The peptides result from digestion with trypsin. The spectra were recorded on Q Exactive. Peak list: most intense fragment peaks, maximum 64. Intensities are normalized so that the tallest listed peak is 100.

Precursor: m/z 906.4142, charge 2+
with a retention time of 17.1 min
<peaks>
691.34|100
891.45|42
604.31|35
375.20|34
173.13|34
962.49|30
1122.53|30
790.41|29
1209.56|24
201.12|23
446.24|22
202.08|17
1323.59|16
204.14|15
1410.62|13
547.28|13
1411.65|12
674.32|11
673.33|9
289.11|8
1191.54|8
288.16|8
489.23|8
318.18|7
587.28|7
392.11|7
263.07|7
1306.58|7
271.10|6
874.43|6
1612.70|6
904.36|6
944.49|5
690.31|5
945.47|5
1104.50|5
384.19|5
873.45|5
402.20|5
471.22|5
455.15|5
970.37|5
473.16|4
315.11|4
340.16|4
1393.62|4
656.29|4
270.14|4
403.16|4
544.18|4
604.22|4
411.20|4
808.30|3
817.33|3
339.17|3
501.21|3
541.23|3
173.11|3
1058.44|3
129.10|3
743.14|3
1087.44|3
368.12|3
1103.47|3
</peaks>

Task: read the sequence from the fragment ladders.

At charge 2+, a precursor m/z of 906.4142 gives a neutral mass of 1810.814 Da.

Beginning at water plus a proton (19.018), read the y ions from the C-terminus:
y2 204.14: +185.12 = a gap that could be G + K
y3 318.18: +114.04 = N
y4 375.20: +57.02 = G
y5 446.24: +71.04 = A
y6 547.28: +101.04 = T
y7 604.31: +57.03 = G
y8 691.34: +87.03 = S
y9 790.41: +99.07 = V
y10 891.45: +101.04 = T
y11 962.49: +71.04 = A
y12 1122.53: +160.04 = C(+57.02)
y13 1209.56: +87.03 = S
y14 1323.59: +114.03 = N
y15 1410.62: +87.03 = S
The gap from the last y ion to the whole peptide (MH+) is 401.20, which corresponds to a gap (residues unknown)

b series, read from the N-terminus, starting from a proton (1.007):
b2 201.12: +200.11 = a gap that could be L/I + S, or T + V
b3 288.16: +87.04 = S
b4 402.20: +114.04 = N
b5 489.23: +87.03 = S
b7 690.31: +201.08 = a gap that could be N + S

Sequence with mass gaps: <gap 200.11>SNSNSC(+57.02)ATVSGTAGN<gap 185.12>.

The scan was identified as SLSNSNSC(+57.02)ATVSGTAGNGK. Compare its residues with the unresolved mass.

200.11 Da is SL, whose residues add up to 200.116.
185.12 Da is GK, whose residues add up to 185.116.
The peptide's calculated mass is 1810.812 Da.

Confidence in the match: 99%
Ions assigned:
204.14	y2 +GK
318.18	y3 +N
375.20	y4 +G
446.24	y5 +A
547.28	y6 +T
604.31	y7 +G
691.34	y8 +S
790.41	y9 +V
891.45	y10 +T
962.49	y11 +A
1122.53	y12 +C(+57.02)
1209.56	y13 +S
1323.59	y14 +N
1410.62	y15 +S
201.12	b2 +SL
288.16	b3 +S
402.20	b4 +N
489.23	b5 +S
690.31	b7 +NS
129.10	y1-H2O
587.28	y7-NH3
673.33	y8-H2O
674.32	y8-NH3
873.45	y10-H2O
874.43	y10-NH3
944.49	y11-H2O
945.47	y11-NH3
1104.50	y12-H2O
1191.54	y13-H2O
1306.58	y14-NH3
270.14	b3-H2O
384.19	b4-H2O
471.22	b5-H2O
904.36	b9-NH3
1103.47	b11-H2O
173.13	a2
202.08	int SN
271.10	int SNS-H2O
289.11	int SNS
403.16	int SNSN